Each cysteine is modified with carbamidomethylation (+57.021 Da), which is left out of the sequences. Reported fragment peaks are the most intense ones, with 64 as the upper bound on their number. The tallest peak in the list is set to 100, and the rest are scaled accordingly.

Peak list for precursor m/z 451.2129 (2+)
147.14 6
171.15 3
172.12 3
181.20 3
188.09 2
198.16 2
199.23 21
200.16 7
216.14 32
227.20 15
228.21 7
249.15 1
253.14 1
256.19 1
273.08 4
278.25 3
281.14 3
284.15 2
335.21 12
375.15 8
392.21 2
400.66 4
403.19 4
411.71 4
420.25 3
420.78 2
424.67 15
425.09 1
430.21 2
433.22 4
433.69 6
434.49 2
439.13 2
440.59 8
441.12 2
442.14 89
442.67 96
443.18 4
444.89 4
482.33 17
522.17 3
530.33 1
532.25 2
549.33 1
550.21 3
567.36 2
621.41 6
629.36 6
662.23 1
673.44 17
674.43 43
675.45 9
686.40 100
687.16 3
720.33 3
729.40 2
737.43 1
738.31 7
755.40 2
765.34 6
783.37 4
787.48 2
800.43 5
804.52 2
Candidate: TNGFFGMK, probability 99%
Modified residues: none
Calculated mass: 900.4164 Da
Error: -5.7 ppm
Share of listed intensity explained: 51%
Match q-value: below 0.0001
Precursor neutral mass: 900.411 Da
Stretches of unproven order: none
Fragment ions:
y1	147.14
a2	188.09
b2-H2O	198.16
b2-NH3	199.23
b2	216.14
b3	273.08
y2	278.25
y3	335.21
b4-NH3	403.19
b4	420.25
parent-H2O^2	442.67
y4	482.33
b5-H2O	549.33
b5-NH3	550.21
y5	629.36
y6	686.40
b7-NH3	738.31
b7	755.40
y7-NH3	783.37
y7	800.43

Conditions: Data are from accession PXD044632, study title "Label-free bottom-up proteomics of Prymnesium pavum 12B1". Source organism: Prymnesium parvum. Protease used: trypsin. Precursors were fragmented using CID; instrument: Orbitrap Fusion. MS2 resolution: low (0.5 m/z tolerance).